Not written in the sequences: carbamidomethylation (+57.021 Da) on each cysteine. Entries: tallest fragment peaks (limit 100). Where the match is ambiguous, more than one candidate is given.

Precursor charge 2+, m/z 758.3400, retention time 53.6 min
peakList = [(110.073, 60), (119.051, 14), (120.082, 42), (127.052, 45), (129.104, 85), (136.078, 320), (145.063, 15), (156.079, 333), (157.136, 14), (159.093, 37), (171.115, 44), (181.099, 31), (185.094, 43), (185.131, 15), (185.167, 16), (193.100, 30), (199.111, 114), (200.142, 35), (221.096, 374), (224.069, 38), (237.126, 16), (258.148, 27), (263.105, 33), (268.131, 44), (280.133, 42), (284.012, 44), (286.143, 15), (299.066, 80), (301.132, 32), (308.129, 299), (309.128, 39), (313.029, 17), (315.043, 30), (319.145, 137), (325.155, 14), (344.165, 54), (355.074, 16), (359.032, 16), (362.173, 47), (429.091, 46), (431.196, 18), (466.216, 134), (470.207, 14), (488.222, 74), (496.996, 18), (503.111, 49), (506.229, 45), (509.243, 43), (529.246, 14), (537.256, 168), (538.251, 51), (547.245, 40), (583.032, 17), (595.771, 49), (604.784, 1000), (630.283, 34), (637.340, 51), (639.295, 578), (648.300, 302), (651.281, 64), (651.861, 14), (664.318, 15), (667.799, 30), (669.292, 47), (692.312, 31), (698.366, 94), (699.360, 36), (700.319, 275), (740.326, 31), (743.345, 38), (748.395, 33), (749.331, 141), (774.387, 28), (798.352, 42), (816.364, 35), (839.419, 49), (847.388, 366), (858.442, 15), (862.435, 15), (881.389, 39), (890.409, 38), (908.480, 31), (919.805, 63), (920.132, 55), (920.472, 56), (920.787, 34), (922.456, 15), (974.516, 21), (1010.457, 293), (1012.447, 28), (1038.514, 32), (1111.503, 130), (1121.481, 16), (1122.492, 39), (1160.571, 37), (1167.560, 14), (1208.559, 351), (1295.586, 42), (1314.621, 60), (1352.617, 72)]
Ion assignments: 110.073 (imm(H)); 120.082 (imm(F)); 127.052 (internal GS-H2O); 136.078 (imm(Y)); 145.063 (internal GS); 156.079 (y1); 171.115 (internal PT-CO); 181.099 (internal PT-H2O); 185.094 (internal SP); 193.100 (a2); 199.111 (internal PT); 221.096 (b2); 268.131 (internal SPT-H2O); 280.133 (a3); 286.143 (internal SPT); 301.132 (y2-H2O); 308.129 (b3); 319.145 (y2); 466.216 (y3); 488.222 (b5-H2O); 506.229 (b5); 509.243 (internal PTYF); 537.256 (y4); 604.784 (y9++); 639.295 (y10-H2O++); 648.300 (y10++); 651.281 (b6-H2O); 669.292 (b6); 700.319 (y5); 749.331 (prec-H2O++); 798.352 (b7-H2O); 816.364 (b7); 847.388 (y6); 1010.457 (y7); 1111.503 (y8); 1208.559 (y9); 1295.586 (y10); 1352.617 (y11)
Assignment: YGSPTYFYAFYH - 0.99
PTMs: none; Formula: C77H90N14O19; Monoisotopic mass: 1514.6507 Da; Mass error: +9.7 ppm; Precursor neutral mass: 1514.665 Da; Residues the ladder does not order: none

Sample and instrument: Species of origin: Homo sapiens. Fragment ions were generated by HCD.